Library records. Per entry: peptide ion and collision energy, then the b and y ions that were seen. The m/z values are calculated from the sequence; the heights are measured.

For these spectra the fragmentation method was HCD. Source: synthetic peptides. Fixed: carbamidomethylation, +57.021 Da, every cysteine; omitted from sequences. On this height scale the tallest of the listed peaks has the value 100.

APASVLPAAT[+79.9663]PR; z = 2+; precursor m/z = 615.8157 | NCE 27
169.097	19	b2+
240.134	16	b3+
272.172	50	y2+
327.166	10	b4+
426.235	20	b5+
524.223	4	y4+
539.319	33	b6+
580.297	13	y11++
595.260	5	y5+
692.313	100	y6+
805.397	37	y7+
904.465	14	y8+
991.497	18	y9+
1062.534	16	y10+

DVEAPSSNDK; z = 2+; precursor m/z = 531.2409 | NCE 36
147.113	6	y1+
215.103	56	b2+
262.140	6	y2+
324.153	27	y6++
344.145	26	b3+
376.183	10	y3+
415.182	2	b4+
463.215	17	y4+
550.247	24	y5+
647.299	100	y6+
718.337	30	y7+
847.379	27	y8+

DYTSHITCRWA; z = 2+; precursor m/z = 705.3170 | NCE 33
276.134	4	y2+
279.098	33	b2+
380.145	12	b3+
432.235	7	y3+
472.232	48	y7++
515.748	24	y8++
566.272	26	y9++
567.753	13	b9++
592.266	22	y4+
604.236	22	b5+
647.803	10	y10++
660.793	3	b10++
693.314	100	y5+
717.320	10	b6+
806.398	78	y6+
943.457	31	y7+
1030.489	28	y8+
1131.536	15	y9+

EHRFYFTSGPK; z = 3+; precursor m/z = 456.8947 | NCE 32
147.113	20	y1+
194.613	1	y4++
212.109	2	b3++
244.166	55	y2+
245.137	2	y5++
267.109	7	b2+
285.643	4	b4++
301.187	52	y3+
318.671	2	y6++
367.174	10	b5++
388.219	77	y4+
423.210	15	b3+
440.709	7	b6++
489.267	100	y5+
491.233	4	b7++
534.749	2	b8++
563.259	2	b9++
570.278	10	b4+
620.317	26	y10++
636.335	70	y6+
733.342	13	b5+
799.398	12	y7+
880.410	7	b6+
946.467	7	y8+
1125.511	2	b9+

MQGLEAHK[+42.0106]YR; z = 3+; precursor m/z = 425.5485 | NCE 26
175.119	4	y1+
260.106	9	b2+
317.128	1	b3+
323.177	13	y4++
338.182	7	y2+
358.696	18	y5++
423.217	13	y6++
479.759	8	y7++
508.270	100	y8++
572.299	15	y9++
645.347	20	y4+
716.384	15	y5+
845.426	12	y6+
958.510	1	y7+

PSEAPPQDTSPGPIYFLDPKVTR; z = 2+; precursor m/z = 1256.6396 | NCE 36
175.119	3	y1+
185.092	4	b2+
276.167	2	y2+
314.135	6	b3+
385.172	5	b4+
482.225	3	b5+
600.383	100	y5+
707.336	2	b7+
715.410	4	y6+
751.922	2	y13++
822.363	1	b8+
828.494	1	y7+
903.475	4	y16++
975.562	3	y8+
1010.443	1	b10+
1016.031	2	y18++
1064.557	9	y19++
1138.625	4	y9+
1348.762	2	y11+
1405.784	3	y12+
1502.837	11	y13+
1589.869	2	y14+
1690.916	3	y15+
1805.943	1	y16+

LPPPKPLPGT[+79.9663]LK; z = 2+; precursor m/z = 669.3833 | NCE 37
147.113	73	y1+
211.144	100	b2+
260.197	30	y2+
308.197	17	b3+
533.345	51	b5+
595.285	22	y5+
630.397	20	b6+
805.422	28	y7+
1127.622	25	y10+

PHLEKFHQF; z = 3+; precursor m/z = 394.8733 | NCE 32
166.086	43	y1+
235.119	100	b2+
294.145	11	y2+
348.203	12	b3+
431.204	11	y3+
445.238	10	b7++
509.267	4	b8++
543.280	10	y8++
578.272	8	y4+
706.367	5	y5+
835.410	8	y6+
948.494	7	y7+

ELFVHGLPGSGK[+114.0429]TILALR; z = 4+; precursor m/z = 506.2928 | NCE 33
175.119	17	y1+
236.666	3	y4++
243.134	8	b2+
288.203	15	y2+
359.240	68	y3+
390.202	2	b3+
464.801	5	y7++
472.324	100	y4+
493.311	3	y8++
511.967	2	y14+++
536.827	5	y9++
555.310	4	b15+++
565.338	5	y10++
585.408	29	y5+
594.012	2	y16+++
613.864	66	y11++
626.330	2	b5+
683.351	6	b6+
686.456	46	y6+
767.447	3	y14++
796.435	7	b7+
928.594	2	y7+
985.615	3	y8+
1072.647	3	y9+
1094.563	4	b11+
1129.669	5	y10+
1226.722	1	y11+

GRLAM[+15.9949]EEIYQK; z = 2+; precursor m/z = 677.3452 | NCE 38
147.113	30	y1+
214.130	11	b2+
273.147	2	b5++
275.171	13	y2+
327.214	4	b3+
337.668	5	b6++
398.251	8	b4+
402.189	10	b7++
438.235	19	y3+
545.286	11	b5+
674.329	24	b6+
803.372	100	b7+
916.456	38	b8+
1079.519	14	b9+
1207.578	4	b10+

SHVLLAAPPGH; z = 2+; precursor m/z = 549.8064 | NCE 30
156.077	11	y1+
213.098	3	y2+
225.098	58	b2+
310.151	12	y3+
324.167	47	b3+
407.204	100	y4+
437.251	26	b4+
478.241	14	y5+
506.290	2	y10++
549.278	28	y6+
621.372	14	b6+
662.362	13	y7+
692.409	15	b7+
775.446	16	y8+
874.515	11	y9+